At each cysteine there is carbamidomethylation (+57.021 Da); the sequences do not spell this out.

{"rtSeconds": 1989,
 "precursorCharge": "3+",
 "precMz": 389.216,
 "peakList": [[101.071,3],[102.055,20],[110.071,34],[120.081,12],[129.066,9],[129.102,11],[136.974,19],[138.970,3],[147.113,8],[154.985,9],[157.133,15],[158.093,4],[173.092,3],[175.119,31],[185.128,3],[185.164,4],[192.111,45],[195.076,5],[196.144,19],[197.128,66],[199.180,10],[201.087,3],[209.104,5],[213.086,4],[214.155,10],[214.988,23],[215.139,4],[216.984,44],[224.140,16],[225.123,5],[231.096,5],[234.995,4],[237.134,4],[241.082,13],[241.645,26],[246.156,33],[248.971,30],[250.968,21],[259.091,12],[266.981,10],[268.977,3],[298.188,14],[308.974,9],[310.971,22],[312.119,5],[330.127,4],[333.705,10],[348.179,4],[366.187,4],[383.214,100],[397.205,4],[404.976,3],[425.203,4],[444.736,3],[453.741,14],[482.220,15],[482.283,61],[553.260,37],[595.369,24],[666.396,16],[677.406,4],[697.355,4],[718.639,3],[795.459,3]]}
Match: QLEEALVHAR - 99%
Monoisotopic mass: 1164.6251 Da; Intensity explained: 59%; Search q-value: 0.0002; Protein's organism: Homo sapiens; Neutral mass: 1164.626 Da
Peak assignments: 175.12 (y1), 246.16 (y2), 383.21 (y3), 192.11 (y3²⁺), 482.28 (y4), 241.65 (y4²⁺), 595.37 (y5), 298.19 (y5²⁺), 333.71 (y6²⁺), 158.09 (y1-NH3), 366.19 (y3-NH3), 453.74 (y8-H2O²⁺), 224.14 (b2-H2O), 225.12 (b2-NH3), 482.22 (b4-H2O), 553.26 (b5-H2O), 101.07 (a1), 214.16 (a2), 157.13 (int AL-CO), 173.09 (int EA-CO), 185.13 (int AL), 201.09 (int EA), 209.10 (int HA), 231.10 (int EE-CO), 237.13 (int VH), 241.08 (int EE-H2O), 259.09 (int EE), 312.12 (int EEA-H2O), 330.13 (int EEA), 102.06 (immonium E), 110.07 (immonium H)

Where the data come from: The sample originates from Homo sapiens. The protease used was trypsin. The mass spectrometer used for acquisition was Q Exactive HF.